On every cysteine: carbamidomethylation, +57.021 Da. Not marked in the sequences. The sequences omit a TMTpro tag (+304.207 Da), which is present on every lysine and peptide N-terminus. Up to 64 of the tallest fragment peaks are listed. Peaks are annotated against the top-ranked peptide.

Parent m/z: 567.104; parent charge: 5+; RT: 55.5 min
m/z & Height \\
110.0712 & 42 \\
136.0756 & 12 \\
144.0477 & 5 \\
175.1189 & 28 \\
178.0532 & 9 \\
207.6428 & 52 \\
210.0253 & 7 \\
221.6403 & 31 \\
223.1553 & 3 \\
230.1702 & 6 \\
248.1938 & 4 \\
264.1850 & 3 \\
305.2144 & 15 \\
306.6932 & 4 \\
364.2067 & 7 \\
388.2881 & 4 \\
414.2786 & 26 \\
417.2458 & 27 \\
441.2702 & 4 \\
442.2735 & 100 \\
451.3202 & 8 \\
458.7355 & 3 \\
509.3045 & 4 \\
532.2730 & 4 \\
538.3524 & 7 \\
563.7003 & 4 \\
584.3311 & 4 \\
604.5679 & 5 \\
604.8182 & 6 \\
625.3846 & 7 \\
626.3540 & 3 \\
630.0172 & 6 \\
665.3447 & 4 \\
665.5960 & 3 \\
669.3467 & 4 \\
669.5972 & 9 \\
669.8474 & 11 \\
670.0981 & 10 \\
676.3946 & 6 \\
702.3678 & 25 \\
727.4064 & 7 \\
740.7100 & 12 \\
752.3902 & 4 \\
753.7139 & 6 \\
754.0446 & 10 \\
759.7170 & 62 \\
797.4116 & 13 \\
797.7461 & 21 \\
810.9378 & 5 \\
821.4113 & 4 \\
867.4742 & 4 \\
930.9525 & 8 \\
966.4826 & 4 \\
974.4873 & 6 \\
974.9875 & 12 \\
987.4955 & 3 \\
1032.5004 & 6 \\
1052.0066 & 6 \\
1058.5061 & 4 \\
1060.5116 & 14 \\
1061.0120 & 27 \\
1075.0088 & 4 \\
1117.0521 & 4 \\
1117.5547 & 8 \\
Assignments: y1 +R = 175.12; y3 +IE = 417.25; y4 +D = 532.27; y7(2+) +TWK = 626.35; y11(3+) = 584.33; y12(3+) +H = 630.02; y14(3+) +GC = 702.37; y15(3+) +D = 740.71; y16(3+) +G = 759.72; y17(3+) +I = 797.41; b1 +H = 442.27; b1(2+) = 221.64; b3(2+) +IG = 306.69; b4 +D = 727.41; b4(2+) = 364.21; y10-NH3(2+) = 810.94; y11-NH3(2+) = 867.47; a1 = 414.28; p-NH3(5+) = 563.70; imm H = 110.07; cleaved tag = 305.21; y17(3+) iso1 = 797.75
Rank 1: HIGDGCHLTRETWKDIER
How sure: 99%
Modifications: only the fixed ones | Molecular formula: C110[13C]14H197N33[15N]4O36S | Calculated monoisotopic mass: 2830.4794 Da | Intensity explained: 58% | Backbone bonds with an ion: 10 of 17 | From protein: Thiol S-methyltransferase TMT1B (Tmt1b, Q9DD20) | Location: 197-214 | Organism: Mus musculus | Order not fixed by the main ion series: G5-C6, L8-E11, T12-K14, I16-E17

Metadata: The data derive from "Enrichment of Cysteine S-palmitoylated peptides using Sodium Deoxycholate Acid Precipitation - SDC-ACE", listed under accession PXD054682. The study covers Acyrthosiphon pisum and Mus musculus. Experimental condition: material: tissue membrane protein fraction (pooled TMT mix of six tissues); tmt channels: kidney, heart, brain, liver, brown adipose tissue, white adipose tissue (2 replicates each), tissue mixture; extract: SDC-ACE enriched de-palmitoylated peptides; method: TMTpro labelling, high pH RP fractionation, Orbitrap Exploris 480, HCD; fraction: high pH fraction 05. Cleaved with trypsin. Method used for fragmentation: HCD.